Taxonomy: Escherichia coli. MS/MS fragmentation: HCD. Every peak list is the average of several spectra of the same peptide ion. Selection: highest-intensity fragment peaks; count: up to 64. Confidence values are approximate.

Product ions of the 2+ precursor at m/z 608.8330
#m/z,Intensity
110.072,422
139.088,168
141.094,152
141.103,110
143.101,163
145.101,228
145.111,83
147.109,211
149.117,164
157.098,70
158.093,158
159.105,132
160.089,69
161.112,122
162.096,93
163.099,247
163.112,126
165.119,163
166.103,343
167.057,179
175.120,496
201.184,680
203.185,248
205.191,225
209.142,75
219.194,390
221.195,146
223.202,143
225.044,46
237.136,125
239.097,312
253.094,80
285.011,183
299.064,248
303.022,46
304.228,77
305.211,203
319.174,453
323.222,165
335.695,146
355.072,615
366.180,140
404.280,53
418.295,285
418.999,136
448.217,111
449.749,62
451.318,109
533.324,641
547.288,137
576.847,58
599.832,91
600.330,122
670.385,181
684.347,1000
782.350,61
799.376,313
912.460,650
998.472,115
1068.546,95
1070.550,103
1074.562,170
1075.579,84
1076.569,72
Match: [iTRAQ8plex]-LDHVEGSR (99%)
Modified residues: an iTRAQ 8-plex tag on the N-terminus
Matched intensity: 37%
Source protein: Glycerol kinase (glpK, P0A6F3)
Protein positions: 146-153
Taxon: Escherichia coli
Residues whose order the peaks leave open: G6-S7
Explained peaks: 110.072 imm. H, 158.093 y(1)-17, 175.120 y(1), 305.211 cleaved tag, 319.174 y(3), 366.180 internal-HVE, 418.295 b(1), 448.217 y(4), 449.749 b(5)^2, 533.324 b(2), 547.288 y(5), 599.832 parent-18^2, 600.330 parent-17^2, 670.385 b(3), 684.347 y(6), 782.350 y(7)-17, 799.376 y(7)